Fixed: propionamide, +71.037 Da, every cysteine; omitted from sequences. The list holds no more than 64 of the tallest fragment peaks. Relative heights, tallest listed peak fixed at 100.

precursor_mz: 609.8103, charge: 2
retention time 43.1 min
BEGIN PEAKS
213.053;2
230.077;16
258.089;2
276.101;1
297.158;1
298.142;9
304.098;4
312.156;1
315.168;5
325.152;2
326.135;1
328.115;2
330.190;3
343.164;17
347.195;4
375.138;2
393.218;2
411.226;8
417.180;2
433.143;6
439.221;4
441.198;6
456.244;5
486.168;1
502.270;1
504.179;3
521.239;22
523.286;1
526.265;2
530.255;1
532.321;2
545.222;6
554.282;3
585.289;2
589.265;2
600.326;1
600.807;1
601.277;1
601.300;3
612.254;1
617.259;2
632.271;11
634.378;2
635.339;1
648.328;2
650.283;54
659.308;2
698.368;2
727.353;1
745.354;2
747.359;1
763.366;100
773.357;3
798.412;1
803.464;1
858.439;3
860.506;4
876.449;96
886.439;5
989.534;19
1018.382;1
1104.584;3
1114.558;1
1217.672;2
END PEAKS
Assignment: DNILIECEAK
Confidence: very strong, 99%
Formula: C51H87N13O19S
Calculated mass: 1217.5962 Da
Precursor error: +8.1 ppm
Matched intensity: 78%
Bond coverage: 6 of 9
Protein match: Neurofascin (NFASC, O94856)
Protein positions: 57-66
Organism: Homo sapiens
Observed mass: 1217.606 Da
Peaks accounted for: y3 at 347.195, y4 at 521.239, y5 at 650.283, y6 at 763.366, y7 at 876.449, y8 at 989.534, b2 at 230.077, b3 at 343.164, b4 at 456.244, b6 at 698.368, y5-H2O at 632.271, y6-H2O at 745.354, y7-H2O at 858.439, b2-NH3 at 213.053, b3-H2O at 325.152, b3-NH3 at 326.135, b4-NH3 at 439.221, a3 at 315.168, parent-H2O(2+) at 600.807, int. EC-CO at 276.101, int. EC at 304.098, int. IEC at 417.180, int. ECEA at 504.179

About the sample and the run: Sample organism: Homo sapiens. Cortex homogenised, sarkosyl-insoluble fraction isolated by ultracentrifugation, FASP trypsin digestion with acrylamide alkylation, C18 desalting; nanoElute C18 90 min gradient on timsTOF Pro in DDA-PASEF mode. The sample: material: cerebral cortex; clinical group: Alzheimer disease; extract: sarkosyl-insoluble fraction. For digestion, trypsin was used. Instrument used: timsTOF Pro.